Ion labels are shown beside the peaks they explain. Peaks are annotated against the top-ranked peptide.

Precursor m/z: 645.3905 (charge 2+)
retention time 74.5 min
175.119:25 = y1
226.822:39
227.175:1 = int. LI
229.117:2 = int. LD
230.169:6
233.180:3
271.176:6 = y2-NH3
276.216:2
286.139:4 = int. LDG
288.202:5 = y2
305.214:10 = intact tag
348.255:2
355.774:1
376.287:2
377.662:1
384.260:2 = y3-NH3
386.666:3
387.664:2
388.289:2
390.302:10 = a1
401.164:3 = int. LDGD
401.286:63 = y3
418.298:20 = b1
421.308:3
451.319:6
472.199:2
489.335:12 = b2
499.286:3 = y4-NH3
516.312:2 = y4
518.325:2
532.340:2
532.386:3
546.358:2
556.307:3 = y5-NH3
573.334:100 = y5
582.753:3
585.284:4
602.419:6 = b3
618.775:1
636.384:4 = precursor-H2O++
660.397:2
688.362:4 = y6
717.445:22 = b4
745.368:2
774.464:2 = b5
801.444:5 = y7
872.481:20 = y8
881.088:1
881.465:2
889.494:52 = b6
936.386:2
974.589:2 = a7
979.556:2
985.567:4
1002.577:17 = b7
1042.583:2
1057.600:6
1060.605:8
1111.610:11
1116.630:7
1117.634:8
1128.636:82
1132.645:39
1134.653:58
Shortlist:
1. (tmtpro)-LALDGDLIR | very high
Mods: a TMTpro tag on the N-terminus; Formula: C51[13C]7H101N13[15N]2O17; Calculated mass: 1288.7675 Da; Precursor error: -0.8 ppm; Backbone bonds with an ion: 8 of 8; Residues whose order the peaks leave open: none

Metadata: Digested with trypsin. Spectrometer: Orbitrap Fusion Lumos.